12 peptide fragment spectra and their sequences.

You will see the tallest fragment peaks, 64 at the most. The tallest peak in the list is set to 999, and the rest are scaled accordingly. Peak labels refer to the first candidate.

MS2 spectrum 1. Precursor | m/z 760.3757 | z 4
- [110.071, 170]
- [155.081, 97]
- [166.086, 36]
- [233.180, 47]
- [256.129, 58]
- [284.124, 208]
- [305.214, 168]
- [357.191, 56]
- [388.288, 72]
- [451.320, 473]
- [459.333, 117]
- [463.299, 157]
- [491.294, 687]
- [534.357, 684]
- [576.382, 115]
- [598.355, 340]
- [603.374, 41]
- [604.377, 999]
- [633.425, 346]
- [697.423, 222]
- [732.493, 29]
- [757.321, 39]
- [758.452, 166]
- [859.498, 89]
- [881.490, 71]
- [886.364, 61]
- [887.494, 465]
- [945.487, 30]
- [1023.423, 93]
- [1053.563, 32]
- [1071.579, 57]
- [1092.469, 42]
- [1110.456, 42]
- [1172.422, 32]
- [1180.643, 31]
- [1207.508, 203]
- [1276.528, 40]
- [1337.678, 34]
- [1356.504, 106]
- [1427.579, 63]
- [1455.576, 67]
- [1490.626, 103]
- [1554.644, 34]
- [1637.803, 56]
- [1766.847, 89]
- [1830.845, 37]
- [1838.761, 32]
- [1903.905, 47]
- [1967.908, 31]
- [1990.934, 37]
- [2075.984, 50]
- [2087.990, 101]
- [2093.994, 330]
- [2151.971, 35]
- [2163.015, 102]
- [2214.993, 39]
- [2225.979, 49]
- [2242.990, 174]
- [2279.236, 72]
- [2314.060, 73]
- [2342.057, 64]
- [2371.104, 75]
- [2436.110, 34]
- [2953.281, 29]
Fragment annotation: y1 at 451.320; y2 at 598.355; y3 at 697.423; y5 at 945.487; y12 at 1830.845; y13 at 1967.908; y15 at 2151.971; b1 at 491.294; b2 at 604.377; b4 at 758.452; b5 at 887.494; b7 at 1071.579; b9 at 1337.678; b15 at 2093.994; b16 at 2242.990; b17 at 2342.057; y2-CH4SO at 534.357; y3-CH4SO at 633.425; y4-CH4SO at 732.493; y5-CH4SO at 881.490; y11-CH4SO at 1637.803; y12-CH4SO at 1766.847; y13-CH4SO at 1903.905; y14-CH4SO at 1990.934; y15-CH4SO at 2087.990; y18-CH4SO at 2371.104; b7-H2O at 1053.563; b15-H2O at 2075.984; b16-NH3 at 2225.979; a1 at 463.299; a2 at 576.382; a5 at 859.498; a16 at 2214.993; a17 at 2314.060; internal-PG at 155.081; internal-PGE at 284.124; immonium H at 110.071; intact tag at 305.214
Top candidate: [+304.2071]-WLPGEPSHENNRQEDC[+45.9877]VVM[+15.9949]K[+304.2071] (good)
Protein's organism: Mus musculus

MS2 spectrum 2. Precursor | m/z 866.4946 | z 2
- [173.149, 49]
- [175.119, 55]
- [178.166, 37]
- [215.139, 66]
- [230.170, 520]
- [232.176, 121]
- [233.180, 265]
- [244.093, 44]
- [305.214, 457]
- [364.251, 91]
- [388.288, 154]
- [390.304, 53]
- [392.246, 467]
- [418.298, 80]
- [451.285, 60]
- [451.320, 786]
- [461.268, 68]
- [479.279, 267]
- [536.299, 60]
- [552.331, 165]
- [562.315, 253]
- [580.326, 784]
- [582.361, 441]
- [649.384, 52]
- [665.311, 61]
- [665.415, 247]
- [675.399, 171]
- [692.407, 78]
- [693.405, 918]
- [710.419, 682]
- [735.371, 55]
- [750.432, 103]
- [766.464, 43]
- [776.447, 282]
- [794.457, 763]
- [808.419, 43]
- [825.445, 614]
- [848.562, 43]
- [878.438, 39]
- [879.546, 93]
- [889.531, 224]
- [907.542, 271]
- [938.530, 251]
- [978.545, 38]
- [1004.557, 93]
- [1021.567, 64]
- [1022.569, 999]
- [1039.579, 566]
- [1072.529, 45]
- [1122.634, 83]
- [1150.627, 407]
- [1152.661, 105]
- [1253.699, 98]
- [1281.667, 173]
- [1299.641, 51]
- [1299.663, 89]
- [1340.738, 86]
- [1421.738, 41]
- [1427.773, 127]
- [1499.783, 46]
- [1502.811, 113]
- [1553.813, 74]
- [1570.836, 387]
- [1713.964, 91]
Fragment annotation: y1 at 451.320; y2 at 582.361; y3 at 710.419; y4 at 825.445; y5 at 938.530; y6 at 1039.579; y7 at 1152.661; y8 at 1253.699; y9 at 1340.738; b1 at 392.246; b2 at 479.279; b3 at 580.326; b4 at 693.405; b5 at 794.457; b6 at 907.542; b7 at 1022.569; b8 at 1150.627; b9 at 1281.667; y3-H2O at 692.407; y4-NH3 at 808.419; y6-H2O at 1021.567; b2-H2O at 461.268; b3-H2O at 562.315; b4-H2O at 675.399; b5-H2O at 776.447; b6-H2O at 889.531; b7-H2O at 1004.557; a1 at 364.251; a2 at 451.285; a3 at 552.331; a4 at 665.415; a5 at 766.464; a6 at 879.546; a8 at 1122.634; internal-TI at 215.139; internal-DQ at 244.093; intact tag at 305.214
Top candidate: [+304.2071]-SSTITIDQMK[+304.2071] (firm)
Matched intensity: 80%; Protein's organism: Mus musculus; Stretches of unproven order: none

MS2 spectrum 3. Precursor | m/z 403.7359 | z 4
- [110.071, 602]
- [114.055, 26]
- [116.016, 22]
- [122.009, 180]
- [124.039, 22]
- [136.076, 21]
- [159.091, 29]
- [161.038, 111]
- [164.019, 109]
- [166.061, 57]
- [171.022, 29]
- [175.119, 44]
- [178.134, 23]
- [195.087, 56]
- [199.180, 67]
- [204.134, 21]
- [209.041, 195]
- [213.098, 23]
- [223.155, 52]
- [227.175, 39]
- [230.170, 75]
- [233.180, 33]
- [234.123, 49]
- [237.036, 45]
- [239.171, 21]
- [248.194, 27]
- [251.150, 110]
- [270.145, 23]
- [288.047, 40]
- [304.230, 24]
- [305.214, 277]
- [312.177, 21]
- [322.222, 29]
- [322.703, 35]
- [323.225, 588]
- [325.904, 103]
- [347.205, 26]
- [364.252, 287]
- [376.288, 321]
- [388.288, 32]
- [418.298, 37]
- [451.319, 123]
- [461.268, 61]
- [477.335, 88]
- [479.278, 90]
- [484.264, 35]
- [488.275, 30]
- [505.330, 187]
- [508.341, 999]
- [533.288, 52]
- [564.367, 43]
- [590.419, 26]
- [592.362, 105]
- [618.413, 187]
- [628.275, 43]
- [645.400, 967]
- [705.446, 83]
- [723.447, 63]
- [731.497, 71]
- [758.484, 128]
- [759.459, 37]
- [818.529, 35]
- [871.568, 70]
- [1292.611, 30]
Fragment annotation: y1 at 451.319; y2 at 508.341; y3 at 645.400; y4 at 758.484; y5 at 871.568; b3 at 628.275; immonium H at 110.071; intact tag at 305.214
Top candidate: [+304.2071]-C[+45.9877]SSILLHGK[+304.2071] (good)
Protein's organism: Mus musculus

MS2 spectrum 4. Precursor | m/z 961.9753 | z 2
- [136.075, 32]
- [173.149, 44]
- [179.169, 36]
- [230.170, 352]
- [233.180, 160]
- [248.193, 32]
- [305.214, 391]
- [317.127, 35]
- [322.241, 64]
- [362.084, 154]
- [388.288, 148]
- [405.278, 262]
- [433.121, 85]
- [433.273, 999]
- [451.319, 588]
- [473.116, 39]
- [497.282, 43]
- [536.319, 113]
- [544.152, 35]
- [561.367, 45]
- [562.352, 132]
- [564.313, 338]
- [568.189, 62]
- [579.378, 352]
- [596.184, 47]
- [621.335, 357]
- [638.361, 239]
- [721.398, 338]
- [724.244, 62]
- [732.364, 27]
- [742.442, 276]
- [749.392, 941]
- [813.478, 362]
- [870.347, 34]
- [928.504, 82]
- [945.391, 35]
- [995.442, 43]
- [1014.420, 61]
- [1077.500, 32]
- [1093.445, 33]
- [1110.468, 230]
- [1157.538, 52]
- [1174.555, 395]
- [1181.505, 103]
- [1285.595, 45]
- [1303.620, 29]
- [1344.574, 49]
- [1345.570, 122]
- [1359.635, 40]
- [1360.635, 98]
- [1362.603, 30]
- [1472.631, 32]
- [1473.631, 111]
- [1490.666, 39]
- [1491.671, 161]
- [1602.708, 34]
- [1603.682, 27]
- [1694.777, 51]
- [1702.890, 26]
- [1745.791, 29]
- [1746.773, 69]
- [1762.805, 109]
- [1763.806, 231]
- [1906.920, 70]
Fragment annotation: y1 at 451.319; y2 at 579.378; y3 at 742.442; y4 at 813.478; y5 at 928.504; y6 at 1077.500; y7 at 1174.555; y9 at 1359.635; y10 at 1490.666; b1 at 433.273; b2 at 564.313; b3 at 621.335; b4 at 749.392; b6 at 995.442; b7 at 1110.468; b8 at 1181.505; b9 at 1344.574; b10 at 1472.631; y2-H2O at 561.367; y2-NH3 at 562.352; y7-NH3 at 1157.538; y8-NH3 at 1285.595; b4-NH3 at 732.364; b7-NH3 at 1093.445; a1 at 405.278; a2 at 536.319; a4 at 721.398; internal-MGQ at 317.127; internal-PC[+45.9877]D at 362.084; internal-PC[+45.9877]DA at 433.121; internal-PC[+45.9877]DAY at 596.184; internal-PC[+45.9877]DAYQ at 724.244; immonium Y at 136.075; intact tag at 305.214
Top candidate: [+304.2071]-QMGQPC[+45.9877]DAYQK[+304.2071] (good)
Protein's organism: Mus musculus

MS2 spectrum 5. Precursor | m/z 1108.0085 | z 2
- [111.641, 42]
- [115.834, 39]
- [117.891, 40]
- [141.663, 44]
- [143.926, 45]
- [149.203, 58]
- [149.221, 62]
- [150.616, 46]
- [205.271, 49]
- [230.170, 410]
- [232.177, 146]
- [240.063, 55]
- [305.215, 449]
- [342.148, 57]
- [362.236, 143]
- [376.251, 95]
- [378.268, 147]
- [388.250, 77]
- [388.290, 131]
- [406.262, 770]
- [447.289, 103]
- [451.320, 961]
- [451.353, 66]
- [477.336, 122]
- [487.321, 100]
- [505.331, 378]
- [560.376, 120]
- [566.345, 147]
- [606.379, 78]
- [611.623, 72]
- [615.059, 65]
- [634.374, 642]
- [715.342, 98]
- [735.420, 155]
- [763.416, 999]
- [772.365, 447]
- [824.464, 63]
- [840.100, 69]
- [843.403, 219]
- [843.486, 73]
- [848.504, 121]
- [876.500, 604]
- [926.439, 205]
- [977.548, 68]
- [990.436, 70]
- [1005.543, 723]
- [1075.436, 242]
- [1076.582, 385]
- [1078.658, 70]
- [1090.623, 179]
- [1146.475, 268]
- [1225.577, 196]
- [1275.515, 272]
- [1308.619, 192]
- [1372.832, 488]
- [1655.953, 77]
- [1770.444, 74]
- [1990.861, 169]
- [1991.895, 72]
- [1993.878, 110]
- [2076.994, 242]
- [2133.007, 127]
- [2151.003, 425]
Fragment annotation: y1 at 451.320; y2 at 566.345; y3 at 715.342; y4 at 772.365; y5 at 843.403; y6 at 990.436; b1 at 406.262; b2 at 505.331; b3 at 634.374; b4 at 763.416; b5 at 876.500; b6 at 1005.543; b7 at 1076.582; b8 at 1225.577; y6-CH4SO at 926.439; y7-CH4SO at 1075.436; y8-CH4SO at 1146.475; y9-CH4SO at 1275.515; b2-H2O at 487.321; b9-CH4SO at 1308.619; a1 at 378.268; a2 at 477.336; a3 at 606.379; a4 at 735.420; a5 at 848.504; a6 at 977.548; intact tag at 305.215
Top candidate: [+304.2071]-TVEEIEAC[+45.9877]M[+15.9949]AGC[+45.9877]DK[+304.2071] (good)
Protein's organism: Mus musculus

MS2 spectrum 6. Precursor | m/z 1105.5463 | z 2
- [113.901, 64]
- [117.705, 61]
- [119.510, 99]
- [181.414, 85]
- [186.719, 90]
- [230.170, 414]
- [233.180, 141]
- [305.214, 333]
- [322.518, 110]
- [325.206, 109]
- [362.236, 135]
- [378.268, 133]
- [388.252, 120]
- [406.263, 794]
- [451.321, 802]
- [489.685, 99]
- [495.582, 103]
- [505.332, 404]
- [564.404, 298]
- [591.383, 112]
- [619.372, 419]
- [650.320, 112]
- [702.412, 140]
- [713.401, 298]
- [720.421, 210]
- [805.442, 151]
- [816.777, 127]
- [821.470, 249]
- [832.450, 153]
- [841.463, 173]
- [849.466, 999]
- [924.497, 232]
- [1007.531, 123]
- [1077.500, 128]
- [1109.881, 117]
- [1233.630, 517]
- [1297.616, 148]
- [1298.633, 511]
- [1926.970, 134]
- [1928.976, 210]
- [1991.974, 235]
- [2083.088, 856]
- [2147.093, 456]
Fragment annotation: y1 at 451.321; y2 at 564.404; y3 at 713.401; y4 at 841.463; b1 at 406.263; b2 at 505.332; b3 at 619.372; b4 at 720.421; b5 at 849.466; y5-CH4SO at 924.497; b4-H2O at 702.412; a1 at 378.268; a3 at 591.383; a5 at 821.470; intact tag at 305.214
Top candidate: [+304.2071]-TVNTEPEM[+15.9949]M[+15.9949]QC[+45.9877]LK[+304.2071] (good)
Protein's organism: Mus musculus

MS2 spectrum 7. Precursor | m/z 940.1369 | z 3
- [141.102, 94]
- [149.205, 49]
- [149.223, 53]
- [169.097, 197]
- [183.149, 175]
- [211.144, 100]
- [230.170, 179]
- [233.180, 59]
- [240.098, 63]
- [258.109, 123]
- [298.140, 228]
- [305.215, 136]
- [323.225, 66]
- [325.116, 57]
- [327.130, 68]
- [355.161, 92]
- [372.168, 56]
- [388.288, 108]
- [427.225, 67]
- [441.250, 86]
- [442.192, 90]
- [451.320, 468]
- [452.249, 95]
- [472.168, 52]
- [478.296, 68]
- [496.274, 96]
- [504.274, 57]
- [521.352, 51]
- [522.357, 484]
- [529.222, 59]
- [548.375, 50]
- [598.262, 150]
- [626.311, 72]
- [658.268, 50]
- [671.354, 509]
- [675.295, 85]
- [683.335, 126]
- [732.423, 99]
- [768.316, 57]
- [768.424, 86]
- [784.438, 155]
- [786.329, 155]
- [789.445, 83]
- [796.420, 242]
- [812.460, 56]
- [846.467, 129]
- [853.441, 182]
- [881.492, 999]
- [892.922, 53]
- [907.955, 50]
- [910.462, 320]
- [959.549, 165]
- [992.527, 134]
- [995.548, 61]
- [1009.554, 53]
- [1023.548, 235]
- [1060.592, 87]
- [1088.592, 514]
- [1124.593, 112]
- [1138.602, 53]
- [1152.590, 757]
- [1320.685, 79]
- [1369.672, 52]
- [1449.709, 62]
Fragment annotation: y1 at 451.320; y2 at 522.357; y3 at 671.354; y4 at 784.438; y5 at 881.492; y5²⁺ at 441.250; y6 at 1009.554; y7 at 1138.602; y10 at 1369.672; b1 at 452.249; b3 at 626.311; b4 at 683.335; b5 at 796.420; b6 at 853.441; b7 at 910.462; b8 at 1023.548; b9 at 1152.590; b11 at 1320.685; y6-NH3 at 992.527; b5-CH4SO at 732.423; b6-CH4SO at 789.445; b7-CH4SO at 846.467; b8-CH4SO at 959.549; b9-CH4SO at 1088.592; a5 at 768.424; a8 at 995.548; a9 at 1124.593; internal-PA-CO at 141.102; internal-PA at 169.097; internal-PL-CO at 183.149; internal-PL at 211.144; internal-EQ-H2O at 240.098; internal-EQ at 258.109; internal-EPA at 298.140; internal-EQP at 355.161; internal-SEQP at 442.192; internal-PAEGSS at 529.222; intact tag at 305.215
Top candidate: [+304.2071]-M[+15.9949]SSGLGGLEPAEGSSEQPLC[+45.9877]AK[+304.2071] (good)
Protein's organism: Mus musculus

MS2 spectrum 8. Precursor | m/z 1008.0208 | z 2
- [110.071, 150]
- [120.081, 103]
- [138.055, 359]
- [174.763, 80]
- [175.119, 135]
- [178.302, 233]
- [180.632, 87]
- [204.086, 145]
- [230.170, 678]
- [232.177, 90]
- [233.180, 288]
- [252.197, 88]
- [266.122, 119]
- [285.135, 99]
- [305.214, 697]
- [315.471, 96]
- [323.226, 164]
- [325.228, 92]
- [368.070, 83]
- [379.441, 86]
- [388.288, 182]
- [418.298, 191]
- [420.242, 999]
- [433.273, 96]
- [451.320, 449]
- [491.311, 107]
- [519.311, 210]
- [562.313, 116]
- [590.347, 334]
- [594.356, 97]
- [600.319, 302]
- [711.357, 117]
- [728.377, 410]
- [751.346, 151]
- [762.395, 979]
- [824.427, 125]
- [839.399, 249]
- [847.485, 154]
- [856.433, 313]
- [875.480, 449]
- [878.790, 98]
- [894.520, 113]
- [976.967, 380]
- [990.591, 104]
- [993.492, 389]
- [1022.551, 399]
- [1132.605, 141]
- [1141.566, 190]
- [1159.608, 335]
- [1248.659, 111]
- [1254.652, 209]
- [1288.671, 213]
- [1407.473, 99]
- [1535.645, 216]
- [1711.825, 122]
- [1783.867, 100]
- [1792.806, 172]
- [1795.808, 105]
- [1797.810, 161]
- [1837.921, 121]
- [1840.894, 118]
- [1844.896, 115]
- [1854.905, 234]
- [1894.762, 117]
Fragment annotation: y1 at 451.320; y2 at 600.319; y3 at 728.377; y4 at 856.433; y5 at 993.492; b1 at 420.242; b2 at 519.311; b3 at 590.347; b5 at 762.395; b6 at 875.480; b7 at 1022.551; b8 at 1159.608; a2 at 491.311; a6 at 847.485; internal-FH at 285.135; immonium H at 110.071; immonium F at 120.081; intact tag at 305.214
Top candidate: [+304.2071]-DVAGDIFHQQC[+45.9877]K[+304.2071] (good)
Protein's organism: Mus musculus

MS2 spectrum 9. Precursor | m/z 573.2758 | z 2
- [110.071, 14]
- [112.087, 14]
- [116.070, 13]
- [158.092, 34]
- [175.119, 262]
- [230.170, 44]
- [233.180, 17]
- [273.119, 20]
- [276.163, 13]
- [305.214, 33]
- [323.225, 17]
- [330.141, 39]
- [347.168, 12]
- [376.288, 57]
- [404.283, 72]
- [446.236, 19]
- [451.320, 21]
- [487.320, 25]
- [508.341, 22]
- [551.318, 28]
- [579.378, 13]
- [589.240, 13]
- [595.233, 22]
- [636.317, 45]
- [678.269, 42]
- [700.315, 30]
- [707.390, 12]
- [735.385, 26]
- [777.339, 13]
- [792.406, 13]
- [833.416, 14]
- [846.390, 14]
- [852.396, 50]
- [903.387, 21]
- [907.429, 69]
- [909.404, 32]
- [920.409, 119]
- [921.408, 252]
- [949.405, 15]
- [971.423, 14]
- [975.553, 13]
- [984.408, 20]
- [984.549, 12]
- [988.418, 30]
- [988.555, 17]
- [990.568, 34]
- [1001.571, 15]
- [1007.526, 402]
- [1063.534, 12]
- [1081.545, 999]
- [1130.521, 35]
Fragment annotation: y1 at 175.119; y3 at 347.168; y4 at 446.236; y5 at 595.233; b1 at 404.283; b2 at 551.318; b3 at 700.315; y1-NH3 at 158.092; y2-NH3 at 273.119; y3-NH3 at 330.141; y6-CH4SO at 678.269; b2-CH4SO at 487.320; b3-CH4SO at 636.317; b4-CH4SO at 735.385; b5-CH4SO at 792.406; b6-CH4SO at 907.429; a1 at 376.288; immonium R-NH3 at 112.087; intact tag at 305.214
Top candidate: [+304.2071]-VM[+15.9949]C[+45.9877]VGDR (good)
Protein's organism: Mus musculus

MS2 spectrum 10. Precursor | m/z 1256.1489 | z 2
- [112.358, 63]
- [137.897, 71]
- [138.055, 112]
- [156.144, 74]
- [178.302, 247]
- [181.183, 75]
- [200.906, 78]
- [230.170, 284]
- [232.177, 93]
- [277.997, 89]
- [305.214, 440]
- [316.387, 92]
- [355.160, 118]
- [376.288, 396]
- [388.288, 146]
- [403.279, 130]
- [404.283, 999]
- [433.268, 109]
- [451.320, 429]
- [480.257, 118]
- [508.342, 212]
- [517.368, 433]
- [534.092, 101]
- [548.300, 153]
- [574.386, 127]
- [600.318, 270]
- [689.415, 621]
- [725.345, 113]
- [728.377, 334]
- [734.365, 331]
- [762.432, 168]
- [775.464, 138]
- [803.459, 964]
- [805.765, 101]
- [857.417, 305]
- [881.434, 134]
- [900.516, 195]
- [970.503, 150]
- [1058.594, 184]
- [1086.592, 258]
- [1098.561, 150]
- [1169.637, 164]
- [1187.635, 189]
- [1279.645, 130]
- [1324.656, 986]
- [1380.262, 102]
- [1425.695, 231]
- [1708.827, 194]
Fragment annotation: y1 at 451.320; y2 at 600.318; y3 at 728.377; y4 at 857.417; y5 at 970.503; y6 at 1098.561; y8 at 1324.656; y9 at 1425.695; y11 at 1708.827; b1 at 404.283; b2 at 517.368; b3 at 574.386; b4 at 689.415; b5 at 803.459; b6 at 900.516; b7 at 1086.592; b8 at 1187.635; b8-H2O at 1169.637; a1 at 376.288; a5 at 775.464; a7 at 1058.594; internal-PEQ at 355.160; internal-PEQLEQ at 725.345; intact tag at 305.214
Top candidate: [+304.2071]-VIGDNPWTPEQLEQC[+45.9877]K[+304.2071] (good)
Protein's organism: Mus musculus

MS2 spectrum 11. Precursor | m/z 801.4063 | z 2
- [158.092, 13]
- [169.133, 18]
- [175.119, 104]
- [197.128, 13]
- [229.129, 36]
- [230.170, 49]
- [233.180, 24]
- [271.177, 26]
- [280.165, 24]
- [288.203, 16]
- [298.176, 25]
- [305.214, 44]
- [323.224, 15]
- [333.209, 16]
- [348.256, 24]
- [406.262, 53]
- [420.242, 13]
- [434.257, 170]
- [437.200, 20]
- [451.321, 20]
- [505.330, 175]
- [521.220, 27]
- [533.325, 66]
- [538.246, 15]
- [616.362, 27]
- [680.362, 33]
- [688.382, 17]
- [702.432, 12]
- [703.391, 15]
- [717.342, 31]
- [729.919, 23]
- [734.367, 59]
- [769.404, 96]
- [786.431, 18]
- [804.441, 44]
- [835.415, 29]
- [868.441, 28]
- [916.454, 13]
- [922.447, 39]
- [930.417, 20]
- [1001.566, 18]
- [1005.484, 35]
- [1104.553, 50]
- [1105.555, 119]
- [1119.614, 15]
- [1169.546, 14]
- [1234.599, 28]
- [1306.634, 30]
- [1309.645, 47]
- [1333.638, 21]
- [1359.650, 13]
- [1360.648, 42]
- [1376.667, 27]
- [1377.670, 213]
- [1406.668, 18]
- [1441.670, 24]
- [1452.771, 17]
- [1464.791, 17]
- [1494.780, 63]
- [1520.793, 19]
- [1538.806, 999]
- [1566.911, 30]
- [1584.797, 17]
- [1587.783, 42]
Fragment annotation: y1 at 175.119; y2 at 288.203; y3 at 437.200; y4 at 538.246; y6 at 734.367; y7 at 835.415; y8 at 922.447; b1 at 434.257; b2 at 533.325; b3 at 680.362; b5 at 868.441; y1-NH3 at 158.092; y2-NH3 at 271.177; y4-NH3 at 521.220; y6-NH3 at 717.342; y9-CH4SO at 1005.484; y10-CH4SO at 1104.553; b3-CH4SO at 616.362; b4-CH4SO at 703.391; b5-CH4SO at 804.441; a1 at 406.262; a2 at 505.330; prec-CH4SO²⁺ at 769.404; internal-TPV-H2O at 280.165; internal-TPV at 298.176; intact tag at 305.214
Top candidate: [+304.2071]-EVM[+15.9949]STPVTC[+45.9877]LR (good)
Protein's organism: Mus musculus

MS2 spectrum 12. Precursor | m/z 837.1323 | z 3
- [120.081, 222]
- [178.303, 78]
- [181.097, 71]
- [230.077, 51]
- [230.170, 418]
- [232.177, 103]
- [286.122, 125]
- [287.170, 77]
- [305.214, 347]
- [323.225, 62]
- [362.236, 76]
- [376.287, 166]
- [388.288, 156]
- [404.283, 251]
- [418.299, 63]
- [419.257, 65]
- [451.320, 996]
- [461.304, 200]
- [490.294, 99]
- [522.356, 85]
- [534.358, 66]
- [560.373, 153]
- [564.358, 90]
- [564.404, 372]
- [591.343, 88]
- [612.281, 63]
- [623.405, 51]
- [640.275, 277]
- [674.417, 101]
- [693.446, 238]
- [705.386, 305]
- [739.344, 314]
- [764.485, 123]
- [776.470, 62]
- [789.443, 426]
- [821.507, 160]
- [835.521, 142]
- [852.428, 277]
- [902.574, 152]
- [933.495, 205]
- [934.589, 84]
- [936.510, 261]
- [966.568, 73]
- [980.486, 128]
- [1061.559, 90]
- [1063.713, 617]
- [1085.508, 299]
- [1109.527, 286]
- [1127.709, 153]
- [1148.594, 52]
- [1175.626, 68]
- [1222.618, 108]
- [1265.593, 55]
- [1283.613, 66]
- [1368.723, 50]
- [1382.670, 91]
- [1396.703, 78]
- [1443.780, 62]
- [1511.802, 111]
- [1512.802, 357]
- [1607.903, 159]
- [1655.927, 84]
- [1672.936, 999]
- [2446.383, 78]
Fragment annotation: y1 at 451.320; y4 at 1127.709; y4²⁺ at 564.358; b1 at 404.283; b2 at 461.304; b3 at 560.373; b4 at 674.417; b5 at 789.443; b6 at 936.510; b7 at 1085.508; b9 at 1283.613; b10 at 1382.670; y2-CH4SO at 534.358; y4-CH4SO at 1063.713; b9-H2O at 1265.593; a1 at 376.287; internal-VPK[+304.2071]M[+15.9949] at 776.470; immonium F at 120.081; intact tag at 305.214
Top candidate: [+304.2071]-VGVNDFC[+45.9877]PTVPK[+304.2071]M[+15.9949]K[+304.2071] (good)
Protein's organism: Mus musculus

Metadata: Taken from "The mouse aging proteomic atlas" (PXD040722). Sample species: Mus musculus. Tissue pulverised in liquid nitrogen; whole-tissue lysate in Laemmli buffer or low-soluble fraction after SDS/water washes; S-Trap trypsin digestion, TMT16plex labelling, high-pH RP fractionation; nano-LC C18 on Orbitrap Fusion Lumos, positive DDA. For digestion, trypsin was used. Recorded on Orbitrap Fusion Lumos.